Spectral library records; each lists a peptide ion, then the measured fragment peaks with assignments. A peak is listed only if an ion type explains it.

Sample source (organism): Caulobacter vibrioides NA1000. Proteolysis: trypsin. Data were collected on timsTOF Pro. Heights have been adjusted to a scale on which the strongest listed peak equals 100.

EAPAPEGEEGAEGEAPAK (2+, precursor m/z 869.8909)
280.130 : 6 b3-H2O+
298.139 : 3 b3+
315.202 : 9 y3+
351.168 : 2 b4-H2O+
369.175 : 7 b4+
386.242 : 3 y4+
572.300 : 4 y6+
581.252 : 2 int. PAPEGE
595.272 : 2 b6+
676.799 : 2 y14-H2O++
701.340 : 1 y7+
829.408 : 4 y9+
861.391 : 2 precursor-NH3++
958.450 : 5 y10+
967.391 : 3 b10+
1087.490 : 1 y11+
1144.506 : 3 y12+
1370.606 : 54 y14+
1538.695 : 72 y16+
1609.734 : 4 y17+
1738.773 : 100 precursor+
Chance of being right: 99%

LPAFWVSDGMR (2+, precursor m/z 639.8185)
282.182 : 18 b3+
316.164 : 8 int. PAF
363.181 : 12 y3+
417.180 : 5 y7-NH3++
429.250 : 7 b4+
488.215 : 3 int. WVSD
499.234 : 5 y8++
502.241 : 11 int. PAFW
565.241 : 42 y5+
664.303 : 44 y6+
714.395 : 8 b6+
801.428 : 2 b7+
850.383 : 57 y7+
997.456 : 37 y8+
1068.488 : 20 y9+
1069.490 : 21 y9+ isotope
1165.547 : 100 y10+
1278.625 : 81 precursor+
Chance of being right: 99%

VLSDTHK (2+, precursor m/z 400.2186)
385.218 : 27 y3+
500.247 : 7 y4+
569.266 : 3 y5-H2O+
587.276 : 100 y5+
682.349 : 28 y6-H2O+
700.368 : 39 y6+
Chance of being right: 95%

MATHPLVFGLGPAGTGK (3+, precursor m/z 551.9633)
294.156 : 12 y7++
326.170 : 6 b6++
336.164 : 5 int. THP
344.191 : 16 y4-H2O+
362.205 : 17 y4+
433.238 : 11 y5+
441.195 : 14 b4+
477.745 : 5 b9++
530.291 : 49 y6+
534.292 : 5 b10++
569.298 : 10 y7-H2O+
587.313 : 100 y7+
623.332 : 13 a6+
651.320 : 23 b6+
700.405 : 13 y8+
722.402 : 15 a7+
750.396 : 43 b7+
757.412 : 31 y9+
897.454 : 6 b8+
904.476 : 10 y10+
954.484 : 46 b9+
Chance of being right: 99%